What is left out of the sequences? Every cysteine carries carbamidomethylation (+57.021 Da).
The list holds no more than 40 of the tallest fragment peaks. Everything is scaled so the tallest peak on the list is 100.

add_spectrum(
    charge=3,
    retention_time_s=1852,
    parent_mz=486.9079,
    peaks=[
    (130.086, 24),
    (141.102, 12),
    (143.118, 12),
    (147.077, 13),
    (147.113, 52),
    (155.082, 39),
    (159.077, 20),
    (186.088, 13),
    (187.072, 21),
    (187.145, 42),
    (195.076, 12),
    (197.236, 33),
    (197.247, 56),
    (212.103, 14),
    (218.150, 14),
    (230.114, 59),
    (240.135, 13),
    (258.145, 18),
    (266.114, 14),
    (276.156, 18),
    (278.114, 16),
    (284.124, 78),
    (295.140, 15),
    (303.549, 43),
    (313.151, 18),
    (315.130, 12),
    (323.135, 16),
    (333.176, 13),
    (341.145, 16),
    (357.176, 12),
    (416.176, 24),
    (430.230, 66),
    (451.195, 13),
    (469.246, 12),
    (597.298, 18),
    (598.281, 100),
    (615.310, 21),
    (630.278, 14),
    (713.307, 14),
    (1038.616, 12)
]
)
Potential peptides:
  TQGEVDTIQGPGEK 0.99
Modified residues: none
Calculated monoisotopic mass: 1457.6998 Da
Precursor mass error: +1.4 ppm
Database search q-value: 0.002
From protein: Dentin sialophosphoprotein (DSPP, F7BYK3)
Taxon: Equus caballus
Peak assignments: 130.09: y1-NH3 | 147.11: y1 | 155.08: int. GP | 159.08: int. GE-CO | 186.09: int. QG | 187.07: int. GE | 212.10: b2-H2O | 230.11: b2 | 258.15: y2-H2O | 266.11: int. PGE-H2O | 276.16: y2 | 284.12: int. PGE | 315.13: int. QGE | 333.18: y3 | 341.15: int. GPGE | 416.18: b4 | 430.23: y4 | 469.25: y5-H2O | 597.30: y6-H2O | 598.28: y6-NH3 | 615.31: y6 | 630.28: b6 | 713.31: b7-H2O

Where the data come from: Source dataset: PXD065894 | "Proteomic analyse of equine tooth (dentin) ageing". Sample from Equus caballus. The sample: material: dentin. Enzyme: trypsin. Measurements were performed with Q Exactive HF as the instrument.